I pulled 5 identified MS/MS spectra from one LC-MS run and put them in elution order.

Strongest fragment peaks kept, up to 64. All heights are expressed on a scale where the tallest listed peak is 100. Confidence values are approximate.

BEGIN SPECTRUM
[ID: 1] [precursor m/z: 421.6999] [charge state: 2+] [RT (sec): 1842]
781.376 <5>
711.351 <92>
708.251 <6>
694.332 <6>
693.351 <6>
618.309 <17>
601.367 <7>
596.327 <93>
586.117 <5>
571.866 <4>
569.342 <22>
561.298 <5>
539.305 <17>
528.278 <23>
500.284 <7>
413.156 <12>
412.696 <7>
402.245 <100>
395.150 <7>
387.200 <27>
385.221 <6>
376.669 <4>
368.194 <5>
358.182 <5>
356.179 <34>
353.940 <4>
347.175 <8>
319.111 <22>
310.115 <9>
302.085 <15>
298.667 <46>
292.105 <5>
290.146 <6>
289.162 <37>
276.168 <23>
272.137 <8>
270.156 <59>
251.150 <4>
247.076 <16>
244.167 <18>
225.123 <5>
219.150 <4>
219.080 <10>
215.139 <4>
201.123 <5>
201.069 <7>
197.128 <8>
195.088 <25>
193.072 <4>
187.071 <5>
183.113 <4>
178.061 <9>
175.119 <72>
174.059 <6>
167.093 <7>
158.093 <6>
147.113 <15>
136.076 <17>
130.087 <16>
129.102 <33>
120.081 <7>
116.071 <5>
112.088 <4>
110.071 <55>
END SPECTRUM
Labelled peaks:
- y1+ +R, 175.119
- y2+ +N, 289.162
- y3+ +L, 402.245
- y4+ +H, 539.305
- y4++, 270.156
- y5+ +G, 596.327
- y5++, 298.667
- y6+ +D, 711.351
- y6++, 356.179
- b2+ +MD, 247.076
- y1-NH3+, 158.093
- y2-NH3+, 272.137
- y3-NH3+, 385.221
- y6-NH3+, 694.332
- y6-H2O++, 347.175
- a2+, 219.080
- prec-H2O++, 412.696
- int. GH-CO, 167.093
- int. GH, 195.088
- int. HL, 251.150
- int. DGH, 310.115
- H immonium, 110.071
- R-NH3 immonium, 112.088
Call: MDGHLNR [99%]
Modified residues: none | Mass error: -1.5 ppm | Residues whose order the peaks leave open: none

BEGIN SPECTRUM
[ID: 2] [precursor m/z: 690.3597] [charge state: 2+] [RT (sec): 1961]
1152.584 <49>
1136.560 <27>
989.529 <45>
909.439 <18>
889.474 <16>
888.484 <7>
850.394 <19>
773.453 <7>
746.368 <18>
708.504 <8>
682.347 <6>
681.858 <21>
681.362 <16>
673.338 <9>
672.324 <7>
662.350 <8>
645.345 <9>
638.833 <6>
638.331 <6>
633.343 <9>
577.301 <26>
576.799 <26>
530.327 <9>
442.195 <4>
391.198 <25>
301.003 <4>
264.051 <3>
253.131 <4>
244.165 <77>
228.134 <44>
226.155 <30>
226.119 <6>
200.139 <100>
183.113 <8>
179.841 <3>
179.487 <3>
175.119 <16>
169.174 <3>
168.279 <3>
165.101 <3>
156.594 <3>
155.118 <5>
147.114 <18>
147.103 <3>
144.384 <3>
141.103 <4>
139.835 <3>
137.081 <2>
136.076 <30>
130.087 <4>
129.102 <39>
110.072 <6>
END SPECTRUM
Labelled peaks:
- y1+ +K, 147.114
- y2+ +P, 244.165
- y5+ +TGK, 530.327
- y7+ +KD, 773.453
- y8+ +D, 888.484
- y9+ +T, 989.529
- y10+ +Y, 1152.584
- y10++, 576.799
- y11++ +L, 633.343
- b2+ +NL, 228.134
- b3+ +Y, 391.198
- b7+, 850.394
- b10+ +TGK, 1136.560
- y1-H2O+, 129.102
- y1-NH3+, 130.087
- y2-H2O+, 226.155
- a2+, 200.139
- prec-H2O++, 681.362
- prec-NH3++, 681.858
- Y immonium, 136.076
- Y immonium 13C, 137.081
- y10++ 13C, 577.301
Call: NLYTDKDTGKPK [99%]
Modified residues: none | Mass error: -3.2 ppm | Residues whose order the peaks leave open: K6-D7, T8-K10

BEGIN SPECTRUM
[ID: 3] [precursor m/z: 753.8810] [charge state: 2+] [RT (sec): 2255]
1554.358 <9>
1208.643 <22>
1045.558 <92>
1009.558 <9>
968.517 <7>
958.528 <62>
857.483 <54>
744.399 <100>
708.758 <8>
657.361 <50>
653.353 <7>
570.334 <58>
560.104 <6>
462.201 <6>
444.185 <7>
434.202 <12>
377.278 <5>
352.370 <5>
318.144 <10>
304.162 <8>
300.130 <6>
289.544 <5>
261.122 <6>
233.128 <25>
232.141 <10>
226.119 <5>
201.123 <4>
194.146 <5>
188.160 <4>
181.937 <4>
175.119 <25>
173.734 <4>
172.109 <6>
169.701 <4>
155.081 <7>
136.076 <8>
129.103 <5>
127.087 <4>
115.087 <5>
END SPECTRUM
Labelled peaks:
- y1+ +R, 175.119
- y2+ +G, 232.141
- y5+ +PQL, 570.334
- y6+ +S, 657.361
- y7+ +S, 744.399
- y8+ +L, 857.483
- y9+ +T, 958.528
- y10+ +S, 1045.558
- y11+ +Y, 1208.643
- y12++ +P, 653.353
- b5+, 462.201
- b5-H2O+, 444.185
- a5+, 434.202
- int. GP-CO, 127.087
- int. GP, 155.081
- int. LS, 201.123
- int. PQ, 226.119
- int. PY-CO, 233.128
- int. PY, 261.122
- int. GPY, 318.144
- Y immonium, 136.076
Call: GSGPYSTLSSPQLGR [99%]
Modified residues: none | Mass error: +0.0 ppm | Residues whose order the peaks leave open: G1-G3, P11-L13

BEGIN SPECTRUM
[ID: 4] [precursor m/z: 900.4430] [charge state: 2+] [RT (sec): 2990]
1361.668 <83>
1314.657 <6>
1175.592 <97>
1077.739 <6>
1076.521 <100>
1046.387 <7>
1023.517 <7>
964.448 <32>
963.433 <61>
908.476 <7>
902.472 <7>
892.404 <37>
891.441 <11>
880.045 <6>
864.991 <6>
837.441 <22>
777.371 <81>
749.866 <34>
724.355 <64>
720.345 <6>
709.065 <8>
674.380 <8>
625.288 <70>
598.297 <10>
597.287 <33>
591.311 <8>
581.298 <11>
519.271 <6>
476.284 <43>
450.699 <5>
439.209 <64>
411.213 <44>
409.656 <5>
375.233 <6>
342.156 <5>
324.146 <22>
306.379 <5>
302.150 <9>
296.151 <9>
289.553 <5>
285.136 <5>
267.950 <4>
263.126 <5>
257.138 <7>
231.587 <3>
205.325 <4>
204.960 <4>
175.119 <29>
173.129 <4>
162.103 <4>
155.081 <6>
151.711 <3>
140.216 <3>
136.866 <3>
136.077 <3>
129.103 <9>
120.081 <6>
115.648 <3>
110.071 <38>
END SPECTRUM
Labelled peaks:
- y1+ +R, 175.119
- y3+ +TV, 375.233
- y4+ +T, 476.284
- y5+ +D, 591.311
- y6+ +E, 720.345
- y7+ +G, 777.371
- y8+ +D, 892.404
- y9+ +A, 963.433
- y10+ +I, 1076.521
- y11+ +V, 1175.592
- y12+ +W, 1361.668
- y13++ +H, 749.866
- b2+ +PG, 155.081
- b3+ +F, 302.150
- b4+ +H, 439.209
- b5+ +W, 625.288
- b6+ +V, 724.355
- b7+ +I, 837.441
- b8+ +A, 908.476
- b9+ +D, 1023.517
- a4+, 411.213
- prec-H2O++, 891.441
- int. FH-CO, 257.138
- int. FH, 285.136
- int. HW-CO, 296.151
- int. HW, 324.146
- int. GFH, 342.156
- H immonium, 110.071
- F immonium, 120.081
Call: PGFHWVIADGEDTTVR [99%]
Modified residues: none | Mass error: +4.2 ppm | Residues whose order the peaks leave open: P1-G2, T14-V15

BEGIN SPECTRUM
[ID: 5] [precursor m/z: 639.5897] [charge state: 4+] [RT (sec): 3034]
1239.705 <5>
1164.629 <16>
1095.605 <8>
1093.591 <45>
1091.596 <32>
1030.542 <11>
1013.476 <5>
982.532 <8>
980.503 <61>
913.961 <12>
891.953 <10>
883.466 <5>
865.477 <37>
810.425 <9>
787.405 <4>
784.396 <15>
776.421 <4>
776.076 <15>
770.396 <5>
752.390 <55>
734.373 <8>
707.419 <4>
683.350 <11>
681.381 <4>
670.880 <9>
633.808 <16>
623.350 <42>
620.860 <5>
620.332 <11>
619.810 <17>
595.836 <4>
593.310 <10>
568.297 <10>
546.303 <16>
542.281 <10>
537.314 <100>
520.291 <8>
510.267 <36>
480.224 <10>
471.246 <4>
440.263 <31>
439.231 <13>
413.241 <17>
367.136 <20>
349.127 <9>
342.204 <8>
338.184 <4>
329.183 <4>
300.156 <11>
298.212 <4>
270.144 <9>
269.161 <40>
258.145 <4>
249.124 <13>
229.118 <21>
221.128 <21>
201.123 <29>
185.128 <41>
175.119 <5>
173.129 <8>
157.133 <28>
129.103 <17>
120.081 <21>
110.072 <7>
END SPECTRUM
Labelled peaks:
- y1+ +R, 175.119
- y2+ +Y, 338.184
- y3+ +T, 439.231
- y4+ +A, 510.267
- y5+ +I, 623.350
- y6+ +E, 752.390
- y7+ +I, 865.477
- y8+ +D, 980.503
- y9+ +L, 1093.591
- y10+ +A, 1164.629
- y14+++, 546.303
- y6-H2O+, 734.373
- y14-NH3++, 810.425
- int. ALD, 300.156
- int. DLL, 342.204
- int. ALDI, 413.241
- int. LDIE, 471.246
Call: REYQDLLNVKMALDIEIATYR picked at isotope +1 [90%]
Modified residues: none | Residues whose order the peaks leave open: R1-L7, N8-M11

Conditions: Organism(s): Homo sapiens. Fragmentation was done with HCD.